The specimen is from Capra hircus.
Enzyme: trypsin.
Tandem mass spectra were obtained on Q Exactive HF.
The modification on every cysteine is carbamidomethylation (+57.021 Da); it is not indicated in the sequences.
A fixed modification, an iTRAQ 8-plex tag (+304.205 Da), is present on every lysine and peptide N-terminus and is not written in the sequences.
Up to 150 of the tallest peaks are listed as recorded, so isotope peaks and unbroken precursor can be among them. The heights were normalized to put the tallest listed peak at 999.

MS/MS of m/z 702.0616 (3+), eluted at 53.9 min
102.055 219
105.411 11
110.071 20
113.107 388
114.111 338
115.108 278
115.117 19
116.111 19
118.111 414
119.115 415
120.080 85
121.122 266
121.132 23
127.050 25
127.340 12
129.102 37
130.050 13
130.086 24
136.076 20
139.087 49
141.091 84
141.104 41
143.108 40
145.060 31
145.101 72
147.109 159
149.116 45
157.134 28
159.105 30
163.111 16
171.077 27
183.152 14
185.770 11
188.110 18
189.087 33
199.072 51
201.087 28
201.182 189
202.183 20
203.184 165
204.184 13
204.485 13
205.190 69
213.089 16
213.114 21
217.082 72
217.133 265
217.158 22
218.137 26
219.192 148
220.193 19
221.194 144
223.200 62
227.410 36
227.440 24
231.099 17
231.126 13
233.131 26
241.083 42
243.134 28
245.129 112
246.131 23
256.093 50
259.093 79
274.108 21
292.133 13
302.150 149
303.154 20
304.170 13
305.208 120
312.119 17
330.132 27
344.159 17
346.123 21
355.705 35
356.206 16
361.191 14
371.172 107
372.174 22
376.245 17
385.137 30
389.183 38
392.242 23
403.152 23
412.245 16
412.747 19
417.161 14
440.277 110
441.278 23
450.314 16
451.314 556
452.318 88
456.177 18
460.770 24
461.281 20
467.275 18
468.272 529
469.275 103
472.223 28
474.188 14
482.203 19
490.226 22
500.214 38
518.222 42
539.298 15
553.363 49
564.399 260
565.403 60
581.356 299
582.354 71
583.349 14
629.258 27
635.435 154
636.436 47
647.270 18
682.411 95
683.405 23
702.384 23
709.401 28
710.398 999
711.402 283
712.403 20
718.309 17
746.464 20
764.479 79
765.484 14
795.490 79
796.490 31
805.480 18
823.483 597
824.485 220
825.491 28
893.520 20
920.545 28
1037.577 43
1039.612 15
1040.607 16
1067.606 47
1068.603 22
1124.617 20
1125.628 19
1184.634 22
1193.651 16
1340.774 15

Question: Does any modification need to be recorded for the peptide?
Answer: The answer is no.

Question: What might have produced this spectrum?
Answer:
1. YIELPFGSEEALK	almost certain, 99%

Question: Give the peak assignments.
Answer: 710.40 (b3+) | 823.48 (b4+) | 451.31 (y1+) | 468.27 (b1+) | 119.12 (reporter ion) | 118.11 (reporter ion) | 113.11 (reporter ion) | 114.11 (reporter ion) | 581.36 (b2+) | 711.40 (b3+ 13C) | 115.11 (reporter ion) | 121.12 (reporter ion) | 217.13 (internal PF-CO) | 564.40 (y2+) | 824.49 (b4+ 13C) | 102.06 (imm. E) | 635.44 (y3+) | 302.15 (internal PFG) | 245.13 (internal PF) | 440.28 (a1+) | 469.28 (b1+ 13C) | 682.41 (a3+) | 452.32 (y1+ 13C) | 259.09 (internal EE) | 764.48 (y4+) | 795.49 (a4+) | 217.08 (internal SE) | 582.35 (b2+ 13C) | 565.40 (y2+ 13C) | 199.07 (internal SE-H2O) | 553.36 (a2+) | 1067.61 (b6+) | 636.44 (y3+ 13C) | 1037.58 (y7+) | 241.08 (internal EE-H2O) | 518.22 (internal PFGSE) | 189.09 (internal SE-CO) | 796.49 (a4+ 13C) | 145.06 (internal GS) | 825.49 (b4+ 13C2) | 920.55 (b5+) | 243.13 (internal IE) | 201.09 (internal EA) | 218.14 (internal PF-CO 13C) | 127.05 (internal GS-H2O) | 246.13 (internal PF 13C) | 441.28 (a1+ 13C) | 1068.60 (b6+ 13C) | 1184.63 (y8+) | 346.12 (internal SEE) | 1124.62 (b7+) | 712.40 (b3+ 13C2) | 303.15 (internal PFG 13C) | 746.46 (y4-H2O+) | 136.08 (imm. Y) | 893.52 (y5+) | 116.11 (reporter ion) | 1125.63 (b7+ 13C) | 115.12 (reporter ion) | 805.48 (b4-H2O+) | 231.10 (internal EE-CO) | 1040.61 (a6+ 13C) | 1193.65 (b8-H2O+) | 1039.61 (a6+) | 765.48 (y4+ 13C) | 417.16 (internal SEEA)

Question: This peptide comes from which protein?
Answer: Cathepsin S (A0A8C2N9V6), residues 227 to 239; number of other genes with the same peptide: 2.

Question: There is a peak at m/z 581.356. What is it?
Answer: The signal at m/z 581.356 is annotated b2+: the first 2 residues (YI), charge 1+.